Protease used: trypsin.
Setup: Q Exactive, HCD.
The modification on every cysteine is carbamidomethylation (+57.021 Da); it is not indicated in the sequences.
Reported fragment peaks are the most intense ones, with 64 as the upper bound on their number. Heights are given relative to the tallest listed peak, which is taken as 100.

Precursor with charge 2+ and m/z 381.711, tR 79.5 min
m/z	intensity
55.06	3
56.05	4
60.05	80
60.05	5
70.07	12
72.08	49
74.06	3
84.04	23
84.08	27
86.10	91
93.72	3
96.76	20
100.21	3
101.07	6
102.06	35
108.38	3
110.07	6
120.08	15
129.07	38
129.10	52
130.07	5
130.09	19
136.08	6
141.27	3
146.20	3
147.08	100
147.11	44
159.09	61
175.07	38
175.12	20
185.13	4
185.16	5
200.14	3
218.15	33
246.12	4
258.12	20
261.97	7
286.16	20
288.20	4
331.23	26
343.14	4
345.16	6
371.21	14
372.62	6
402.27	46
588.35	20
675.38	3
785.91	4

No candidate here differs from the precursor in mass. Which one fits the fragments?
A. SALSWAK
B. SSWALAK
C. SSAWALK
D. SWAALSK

B - SSWALAK.

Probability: 99%
Ions assigned:
y1	147.11
y2	218.15
y3	331.23
y4	402.27
y5	588.35
y6	675.38
b2	175.07
y1-H2O	129.10
y1-NH3	130.09
y2-H2O	200.14
y5-NH3^2	286.16
b3-H2O	343.14
a1	60.05
a2	147.08
internal AL	185.13
internal WA	258.12
internal SWA	345.16
internal WAL	371.21
imm(K-NH3)	84.08
imm(L/I)	86.10
imm(W)	159.09